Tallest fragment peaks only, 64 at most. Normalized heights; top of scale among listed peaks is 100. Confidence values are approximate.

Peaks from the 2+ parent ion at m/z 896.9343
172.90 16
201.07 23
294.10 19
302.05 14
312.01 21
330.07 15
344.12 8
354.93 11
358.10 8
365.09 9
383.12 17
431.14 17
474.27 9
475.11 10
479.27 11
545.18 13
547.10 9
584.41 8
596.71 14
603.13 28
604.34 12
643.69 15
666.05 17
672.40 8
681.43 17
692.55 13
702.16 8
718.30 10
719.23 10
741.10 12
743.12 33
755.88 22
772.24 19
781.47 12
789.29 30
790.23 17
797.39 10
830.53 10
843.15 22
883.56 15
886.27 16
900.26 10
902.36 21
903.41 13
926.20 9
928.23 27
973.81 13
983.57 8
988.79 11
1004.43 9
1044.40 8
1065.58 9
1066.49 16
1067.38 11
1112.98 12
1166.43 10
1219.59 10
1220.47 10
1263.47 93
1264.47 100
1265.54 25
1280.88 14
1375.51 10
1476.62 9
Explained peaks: 201.07 [a(2)] | 302.05 [a(3)] | 312.01 [b(3)-H2O] | 330.07 [b(3)] | 383.12 [b(4)-H2O] | 474.27 [y(4)] | 603.13 [y(5)] | 718.30 [y(6)] | 772.24 [y(7)-NH3] | 789.29 [y(7)] | 790.23 [y(7) isotope] | 902.36 [y(8)] | 903.41 [y(8) isotope] | 1004.43 [b(9)] | 1065.58 [y(9)] | 1166.43 [y(10)] | 1263.47 [y(11)] | 1375.51 [y(12)-NH3]
Leading candidate: EVTAEPTYIADETTPR (99%)
Formula: C77H121N19O30 | Precursor mass error: +0.8 ppm | Bond coverage: 9 of 15 | From protein: Ribosomal protein uS12 methylthiotransferase RimO (rimO, Q10Y85) | Organism: Trichodesmium erythraeum | Measured neutral mass: 1791.854 Da | Order taken from the database: E1-T3, A4-E5, T13-R16

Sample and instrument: The analysed material came from Trichodesmium erythraeum IMS101. Experimental condition: strain: IMS101. The protein sample was treated with trypsin for digestion. Analysis was carried out on Orbitrap Fusion. Low-resolution MS/MS; allow 0.5 m/z on fragment masses.